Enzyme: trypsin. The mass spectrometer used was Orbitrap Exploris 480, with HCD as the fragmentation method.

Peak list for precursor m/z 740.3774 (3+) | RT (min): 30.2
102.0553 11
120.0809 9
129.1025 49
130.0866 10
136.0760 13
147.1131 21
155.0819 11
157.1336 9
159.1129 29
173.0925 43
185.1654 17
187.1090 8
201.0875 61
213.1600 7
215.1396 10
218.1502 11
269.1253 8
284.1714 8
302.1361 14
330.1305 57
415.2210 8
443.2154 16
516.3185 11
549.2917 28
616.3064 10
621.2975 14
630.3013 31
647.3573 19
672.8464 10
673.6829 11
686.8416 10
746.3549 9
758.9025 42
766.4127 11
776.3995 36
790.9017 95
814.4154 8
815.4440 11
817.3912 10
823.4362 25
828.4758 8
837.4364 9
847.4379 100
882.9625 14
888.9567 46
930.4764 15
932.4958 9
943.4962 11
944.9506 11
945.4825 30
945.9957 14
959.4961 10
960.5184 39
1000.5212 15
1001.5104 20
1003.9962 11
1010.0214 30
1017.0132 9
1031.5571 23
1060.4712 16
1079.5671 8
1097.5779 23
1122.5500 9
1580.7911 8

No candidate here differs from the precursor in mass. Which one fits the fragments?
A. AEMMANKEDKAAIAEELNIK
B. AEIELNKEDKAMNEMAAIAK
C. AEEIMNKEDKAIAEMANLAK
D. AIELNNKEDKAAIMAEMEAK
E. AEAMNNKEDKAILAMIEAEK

Selected: C, AEEIMNKEDKAIAEMANLAK. A count of matched b and y ions gives 3 for A, 9 for B, 19 for C, 2 for D and 3 for E.

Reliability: 0.99
Interpreted peaks: 102.0553 [immonium E] | 129.1025 [y1-H2O] | 130.0866 [y1-NH3] | 147.1131 [y1] | 173.0925 [a2] | 201.0875 [b2] | 218.1502 [y2] | 302.1361 [a3] | 330.1305 [b3] | 415.2210 [y8-H2O^2] | 443.2154 [b4] | 516.3185 [y5] | 621.2975 [b11-H2O^2] | 630.3013 [b11^2] | 647.3573 [y6] | 673.6829 [y18^3] | 686.8416 [b12^2] | 766.4127 [y14^2] | 776.3995 [y7] | 823.4362 [y15^2] | 847.4379 [y8] | 888.9567 [y16^2] | 943.4962 [y9-NH3] | 944.9506 [b17^2] | 960.5184 [y9] | 1001.5104 [y18-NH3^2] | 1010.0214 [y18^2] | 1031.5571 [y10] | 1060.4712 [b9]